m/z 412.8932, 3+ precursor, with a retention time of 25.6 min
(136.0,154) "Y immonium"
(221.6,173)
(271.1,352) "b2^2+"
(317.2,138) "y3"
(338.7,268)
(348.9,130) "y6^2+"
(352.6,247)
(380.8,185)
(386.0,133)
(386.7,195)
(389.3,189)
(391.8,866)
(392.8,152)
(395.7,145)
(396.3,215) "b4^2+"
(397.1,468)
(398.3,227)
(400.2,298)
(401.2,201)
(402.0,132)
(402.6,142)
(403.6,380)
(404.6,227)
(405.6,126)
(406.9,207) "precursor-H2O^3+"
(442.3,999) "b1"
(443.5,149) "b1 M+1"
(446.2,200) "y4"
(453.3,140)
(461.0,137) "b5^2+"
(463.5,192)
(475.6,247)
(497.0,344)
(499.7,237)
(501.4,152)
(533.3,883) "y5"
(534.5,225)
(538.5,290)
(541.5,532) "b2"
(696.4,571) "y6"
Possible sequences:
1. (tmtpro)-HVYSEAAR (prob. 98%)
Mods: a TMTpro tag on the N-terminus
Elemental formula: C48[13C]7H86N14[15N]2O16
Bond coverage: 5 of 7
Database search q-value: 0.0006
Source protein: N-acetylgalactosamine kinase (Galk2, Q68FH4)
Taxon: Mus musculus

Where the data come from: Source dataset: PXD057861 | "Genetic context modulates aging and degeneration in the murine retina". This one is from Mus musculus. Sample conditions: material: retina; mixed conditions: nine mouse strains at 4, 12 and 18 months, both sexes, plus pooled carrier channel. Digestion enzyme: trypsin. Spectra were recorded on Orbitrap Eclipse using CID fragmentation. Fragment masses are of low resolution, good to about 0.5 m/z.